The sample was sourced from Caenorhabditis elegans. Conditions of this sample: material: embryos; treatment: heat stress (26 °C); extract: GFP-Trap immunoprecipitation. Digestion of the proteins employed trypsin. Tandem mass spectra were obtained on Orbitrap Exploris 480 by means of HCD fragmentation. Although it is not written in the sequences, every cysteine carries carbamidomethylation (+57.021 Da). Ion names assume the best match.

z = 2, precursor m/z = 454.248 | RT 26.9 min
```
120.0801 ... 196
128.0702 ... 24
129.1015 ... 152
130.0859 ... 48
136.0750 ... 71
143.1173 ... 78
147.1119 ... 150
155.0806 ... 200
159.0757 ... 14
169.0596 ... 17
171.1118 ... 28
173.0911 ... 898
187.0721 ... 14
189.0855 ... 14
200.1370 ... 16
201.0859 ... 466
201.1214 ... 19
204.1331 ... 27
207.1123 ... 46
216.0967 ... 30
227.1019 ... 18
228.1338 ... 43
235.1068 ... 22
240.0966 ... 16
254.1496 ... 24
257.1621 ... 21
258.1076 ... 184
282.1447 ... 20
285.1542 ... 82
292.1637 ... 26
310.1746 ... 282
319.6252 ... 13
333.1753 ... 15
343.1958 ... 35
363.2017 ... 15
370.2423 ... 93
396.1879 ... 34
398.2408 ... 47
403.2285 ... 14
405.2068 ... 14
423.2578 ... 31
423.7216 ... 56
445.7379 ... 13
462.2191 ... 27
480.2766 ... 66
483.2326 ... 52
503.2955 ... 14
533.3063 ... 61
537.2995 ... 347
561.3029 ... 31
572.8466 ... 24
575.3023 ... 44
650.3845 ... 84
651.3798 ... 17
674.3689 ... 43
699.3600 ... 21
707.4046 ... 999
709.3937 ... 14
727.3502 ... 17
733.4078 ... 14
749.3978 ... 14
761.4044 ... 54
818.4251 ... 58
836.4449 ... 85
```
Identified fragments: 129.1015 is y1-H2O | 130.0859 is y1-NH3 | 136.0750 is imm(Y) | 143.1173 is internal GL-CO | 147.1119 is y1 | 159.0757 is internal EG-CO | 169.0596 is internal EG-H2O | 171.1118 is internal GL | 173.0911 is a2 | 187.0721 is internal EG | 201.0859 is b2 | 228.1338 is internal GLG | 240.0966 is b3-H2O | 258.1076 is b3 | 285.1542 is internal GLGG | 292.1637 is y2-H2O | 310.1746 is y2 | 423.2578 is y3 | 480.2766 is y4 | 537.2995 is y5 | 650.3845 is y6 | 707.4046 is y7 | 836.4449 is y8
Interpretation: AEGLGGIYK
Chance of being right: 99%
Lower-ranked matches: none
Molecular formula: C41H66N10O13
Explained intensity: 73%
Bonds covered: 8 of 8
Protein's organism: Caenorhabditis elegans
Observed mass: 906.481 Da